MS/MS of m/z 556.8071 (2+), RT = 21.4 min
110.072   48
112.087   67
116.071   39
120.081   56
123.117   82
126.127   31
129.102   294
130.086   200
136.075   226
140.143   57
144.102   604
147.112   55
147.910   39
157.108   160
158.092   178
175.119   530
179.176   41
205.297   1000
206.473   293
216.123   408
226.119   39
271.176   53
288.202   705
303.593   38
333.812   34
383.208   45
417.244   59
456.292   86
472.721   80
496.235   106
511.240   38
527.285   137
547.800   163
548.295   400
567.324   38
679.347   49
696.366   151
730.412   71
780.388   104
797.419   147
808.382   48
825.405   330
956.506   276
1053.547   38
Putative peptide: RPEAIEELR
Conf.: very strong, 99%
PTMs: none | Chemical formula: C47H81N15O16 | Calculated monoisotopic mass: 1111.5986 Da | Backbone bonds with an ion: 6 of 8 | Protein: Pyruvate synthase subunit PorB (porB, Q51805) | Protein positions: 302-310 | Measured neutral mass: 1111.600 Da
Assigned peaks: 112.09 is immonium R-NH3, 157.11 is y1-H2O, 158.09 is y1-NH3, 175.12 is y1, 271.18 is y2-NH3, 288.20 is y2, 383.21 is b3, 417.24 is y3, 547.80 is precursor-H2O(2+), 548.30 is precursor-NH3(2+), 567.32 is b5, 679.35 is b6-NH3, 696.37 is b6, 730.41 is y6, 797.42 is a7, 808.38 is b7-NH3, 825.41 is b7, 956.51 is y8

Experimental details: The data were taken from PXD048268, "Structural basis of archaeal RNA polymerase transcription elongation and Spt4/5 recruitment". Sample source (organism): Pyrococcus furiosus. Protease for the digest: trypsin. For these measurements the instrument was Q Exactive HF.